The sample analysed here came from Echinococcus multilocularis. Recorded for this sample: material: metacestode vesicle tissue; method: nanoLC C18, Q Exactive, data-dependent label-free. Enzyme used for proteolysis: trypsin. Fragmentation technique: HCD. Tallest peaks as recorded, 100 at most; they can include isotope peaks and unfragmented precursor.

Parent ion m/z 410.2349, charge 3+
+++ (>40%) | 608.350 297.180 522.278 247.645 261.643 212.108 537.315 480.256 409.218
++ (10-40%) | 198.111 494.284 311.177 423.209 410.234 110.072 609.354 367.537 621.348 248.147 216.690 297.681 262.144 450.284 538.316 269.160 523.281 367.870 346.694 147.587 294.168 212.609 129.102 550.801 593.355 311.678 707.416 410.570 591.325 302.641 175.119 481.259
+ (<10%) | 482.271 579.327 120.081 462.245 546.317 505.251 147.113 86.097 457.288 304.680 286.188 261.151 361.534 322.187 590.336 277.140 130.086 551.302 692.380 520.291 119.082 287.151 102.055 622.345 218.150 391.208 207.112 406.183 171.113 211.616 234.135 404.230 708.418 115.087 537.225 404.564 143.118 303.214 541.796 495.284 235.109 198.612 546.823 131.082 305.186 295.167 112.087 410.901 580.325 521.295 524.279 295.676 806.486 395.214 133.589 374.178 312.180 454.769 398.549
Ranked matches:
1) HREVVASFRK, high
Modified residues: none | Monoisotopic mass: 1227.6836 Da | Mass error: -0.6 ppm | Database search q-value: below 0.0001 | Protein: Citrate synthase (EmuJ_001028500, A0A068YK77) | Location: 45-54 | Protein's organism: Echinococcus multilocularis | Precursor neutral mass: 1227.683 Da | Stretches of unproven order: none
Labelled peaks:
102.055 immonium E
110.072 immonium H
112.087 immonium R-NH3
120.081 immonium F
129.102 y1-H2O
130.086 y1-NH3
143.118 int. VA-CO
147.113 y1
147.587 b2^2
171.113 int. VA
207.112 int. SF-CO
212.108 b3^2
212.609 b3^2 iso1
235.109 int. SF
261.643 b4^2
262.144 b4^2 iso1
269.160 y4^2
277.140 b2-NH3
286.188 y2-NH3
294.168 b2
295.676 y5-H2O^2
303.214 y2
304.680 y5^2
311.177 b5^2
311.678 b5^2 iso1
312.180 b5^2 iso2
346.694 b6^2
391.208 int. SFR
395.214 a3
404.230 precursor-H2O^3
404.564 precursor-H2O^3 iso1
406.183 b3-NH3
410.234 precursor^3
410.570 precursor^3 iso1
410.901 precursor^3 iso2
423.209 b3
450.284 y3
462.245 int. ASFR
494.284 a4
495.284 a4 iso1
505.251 b4-NH3
520.291 y4-NH3
521.295 y4-NH3 iso1
522.278 b4
523.281 b4 iso1
537.315 y4
538.316 y4 iso1
541.796 b9^2
546.317 y9^2
546.823 y9^2 iso1
590.336 y5-H2O
591.325 y5-NH3
593.355 a5
608.350 y5
609.354 y5 iso1
621.348 b5
692.380 b6
707.416 y6
708.418 y6 iso1
806.486 y7